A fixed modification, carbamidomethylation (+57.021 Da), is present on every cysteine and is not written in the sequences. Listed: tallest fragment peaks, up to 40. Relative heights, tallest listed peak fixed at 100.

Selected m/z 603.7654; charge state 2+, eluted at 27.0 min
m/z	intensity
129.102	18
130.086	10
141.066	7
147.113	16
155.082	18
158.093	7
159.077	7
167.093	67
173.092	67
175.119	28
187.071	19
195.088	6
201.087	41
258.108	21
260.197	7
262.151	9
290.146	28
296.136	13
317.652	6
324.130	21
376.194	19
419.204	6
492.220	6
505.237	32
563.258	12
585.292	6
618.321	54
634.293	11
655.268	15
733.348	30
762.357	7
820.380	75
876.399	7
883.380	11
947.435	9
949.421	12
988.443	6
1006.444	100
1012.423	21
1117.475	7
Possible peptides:
1. AEGESDLENSR - almost certain
PTMs: none
Calculated monoisotopic mass: 1205.5160 Da
Intensity explained: 61%
Protein: Talin-1 (TLN1, Q9Y490)
Location: 844-854
Taxon: Homo sapiens
Neutral mass: 1205.516 Da
Stretches of unproven order: A1-E2
Marked peaks:
1006.444,y9
820.380,y7
173.092,a2
618.321,y5
201.087,b2
505.237,y4
733.348,y6
175.119,y1
258.108,b3
187.071,int EG
376.194,y3
949.421,y8
262.151,y2
158.093,y1-NH3
159.077,int EG-CO
1117.475,y10-H2O

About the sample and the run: Derived from Homo sapiens. Recorded for this sample: clinical group: histologically normal; time: adult; material: platelets; extract: SDS-PAGE gel protein fractionation; method: gel fractionation, LTQ Orbitrap Elite; fraction: 01. Tandem mass spectra were obtained by HCD.